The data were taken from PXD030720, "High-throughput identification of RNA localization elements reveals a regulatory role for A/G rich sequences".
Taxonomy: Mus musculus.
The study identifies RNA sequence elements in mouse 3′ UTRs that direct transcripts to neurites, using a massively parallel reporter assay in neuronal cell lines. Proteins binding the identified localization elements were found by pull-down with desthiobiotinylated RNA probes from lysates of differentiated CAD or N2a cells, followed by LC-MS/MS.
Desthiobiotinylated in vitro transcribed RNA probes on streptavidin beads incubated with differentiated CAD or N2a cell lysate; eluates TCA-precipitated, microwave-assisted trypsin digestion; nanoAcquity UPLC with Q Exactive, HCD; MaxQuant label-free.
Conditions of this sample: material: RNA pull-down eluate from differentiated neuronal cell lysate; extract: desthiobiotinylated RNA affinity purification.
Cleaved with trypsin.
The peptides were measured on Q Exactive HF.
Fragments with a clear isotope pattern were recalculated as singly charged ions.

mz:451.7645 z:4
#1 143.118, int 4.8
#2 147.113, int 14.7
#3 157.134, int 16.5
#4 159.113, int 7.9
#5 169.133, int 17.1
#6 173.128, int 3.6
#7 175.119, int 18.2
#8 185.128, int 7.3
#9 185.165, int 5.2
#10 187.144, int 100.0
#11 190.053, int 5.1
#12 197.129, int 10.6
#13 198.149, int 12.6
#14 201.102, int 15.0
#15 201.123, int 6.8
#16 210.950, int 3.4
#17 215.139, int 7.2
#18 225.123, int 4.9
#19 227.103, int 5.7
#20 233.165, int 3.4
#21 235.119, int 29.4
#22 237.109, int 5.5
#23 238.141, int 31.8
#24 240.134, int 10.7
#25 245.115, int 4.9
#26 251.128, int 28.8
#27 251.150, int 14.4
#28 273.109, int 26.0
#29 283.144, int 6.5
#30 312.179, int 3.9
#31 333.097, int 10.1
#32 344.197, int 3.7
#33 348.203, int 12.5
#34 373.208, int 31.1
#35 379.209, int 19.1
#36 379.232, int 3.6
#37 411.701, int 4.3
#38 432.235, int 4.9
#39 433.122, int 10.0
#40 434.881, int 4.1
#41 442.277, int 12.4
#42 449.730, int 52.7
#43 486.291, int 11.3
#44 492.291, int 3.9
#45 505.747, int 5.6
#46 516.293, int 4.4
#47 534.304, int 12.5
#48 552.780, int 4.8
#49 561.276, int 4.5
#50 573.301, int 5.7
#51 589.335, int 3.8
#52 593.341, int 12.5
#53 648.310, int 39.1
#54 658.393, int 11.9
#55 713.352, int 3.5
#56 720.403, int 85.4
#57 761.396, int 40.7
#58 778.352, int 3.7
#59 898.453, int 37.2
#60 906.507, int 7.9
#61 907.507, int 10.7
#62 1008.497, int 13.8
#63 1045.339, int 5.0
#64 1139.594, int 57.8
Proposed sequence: LAEKFPVISVPHLPEK - secure, 99%
Mods: none
Calculated mass: 1803.0295 Da
Share of listed intensity explained: 20%
Cleavages seen: 8 of 15
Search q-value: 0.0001
Organism: Mus musculus
Measured neutral mass: 1803.029 Da
Ions assigned: y1 (147.113) | y3 (373.208) | y4 (486.291) | y5 2+ (312.179) | y6 (720.403) | y8 (906.507) | b2 (185.128) | b5 (589.335) | b10-NH3 2+ (534.304) | a2 (157.134)